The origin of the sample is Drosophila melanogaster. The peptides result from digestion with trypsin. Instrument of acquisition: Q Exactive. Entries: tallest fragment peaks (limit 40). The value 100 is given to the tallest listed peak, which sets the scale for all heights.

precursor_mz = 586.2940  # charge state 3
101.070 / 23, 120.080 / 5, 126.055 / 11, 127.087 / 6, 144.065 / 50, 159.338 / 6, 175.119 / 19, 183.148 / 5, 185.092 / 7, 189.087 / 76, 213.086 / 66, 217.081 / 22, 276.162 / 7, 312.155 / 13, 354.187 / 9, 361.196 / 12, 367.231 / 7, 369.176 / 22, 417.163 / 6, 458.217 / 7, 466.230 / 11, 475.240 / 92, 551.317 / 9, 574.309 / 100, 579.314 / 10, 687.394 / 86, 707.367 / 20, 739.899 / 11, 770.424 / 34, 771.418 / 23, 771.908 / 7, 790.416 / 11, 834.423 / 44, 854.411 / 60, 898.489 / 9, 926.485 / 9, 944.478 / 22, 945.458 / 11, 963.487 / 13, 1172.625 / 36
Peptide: DTPDVGPLQM[+15.9949]LVNWR, high, 99%
Modified residues: oxidation on M10
Chemical formula: C77H121N21O24S
Error: -0.7 ppm
Explained intensity: 71%
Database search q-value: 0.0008
Protein: Male fertility factor kl3 (kl-3, A8Y5B7)
Protein positions: 293-307
Species: Drosophila melanogaster
Neutral mass: 1755.860 Da
Residues whose order the peaks leave open: D1-T2, P3-G6, P7-Q9
Fragment assignments: 574.309 y4; 475.240 y3; 687.394 y5; 189.087 a2; 213.086 int PD; 834.423 y6; 1172.625 y9; 770.424 y6-CH4SO; 101.070 imm. Q; 217.081 b2; 369.176 int PDVG; 175.119 y1; 312.155 int PDV; 361.196 y2; 945.458 y7-NH3; 466.230 int PDVGP; 579.314 int PDVGPL; 898.489 y7-CH4SO; 458.217 y3-NH3; 185.092 int PD-CO; 367.231 int VGPL